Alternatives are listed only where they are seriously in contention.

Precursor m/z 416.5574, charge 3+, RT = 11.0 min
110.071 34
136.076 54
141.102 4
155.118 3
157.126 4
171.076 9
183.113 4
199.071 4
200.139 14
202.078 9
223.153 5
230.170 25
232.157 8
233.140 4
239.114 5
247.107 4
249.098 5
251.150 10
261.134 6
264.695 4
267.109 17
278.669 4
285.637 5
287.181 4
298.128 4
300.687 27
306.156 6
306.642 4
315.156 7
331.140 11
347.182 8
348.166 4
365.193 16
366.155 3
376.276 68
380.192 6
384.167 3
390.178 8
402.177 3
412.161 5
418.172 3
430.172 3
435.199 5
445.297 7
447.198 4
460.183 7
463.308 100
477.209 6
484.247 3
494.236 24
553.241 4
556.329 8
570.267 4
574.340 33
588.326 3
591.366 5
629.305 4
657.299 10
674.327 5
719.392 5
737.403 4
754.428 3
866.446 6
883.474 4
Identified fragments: 110.071 (imm H); 136.076 (imm Y); 200.139 (a2); 223.153 (y2-H2O^2+); 230.170 (cleaved tag); 232.157 (y2^2+); 239.114 (internal-HE-CO); 249.098 (internal-HE-H2O); 251.150 (internal-LH); 267.109 (internal-HE); 287.181 (y3-H2O^2+); 347.182 (b3-H2O); 348.166 (b3-NH3); 365.193 (b3); 376.276 (y1); 380.192 (internal-LHE); 412.161 (internal-HEY-H2O); 430.172 (internal-HEY); 445.297 (y2-H2O); 463.308 (y2); 477.209 (b4-NH3); 494.236 (b4); 574.340 (y3-NH3); 591.366 (y3); 629.305 (a5); 657.299 (b5); 737.403 (y4-NH3); 754.428 (y4); 866.446 (y5-NH3); 883.474 (y5)
Top candidate: NLHEYQSK[+229.1629] (prob. 99%)
Chemical formula: C52[13C]4H87N14[15N]O17; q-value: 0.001

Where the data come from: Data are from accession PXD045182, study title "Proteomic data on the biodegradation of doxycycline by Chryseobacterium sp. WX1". The analysed material came from Chryseobacterium sp. P567. Sample details: strain: WX1; material: cells; time: 24 h; medium: doxycycline degradation medium. Enzyme used for proteolysis: trypsin. Instrument: Orbitrap Exploris 480; fragmentation: HCD.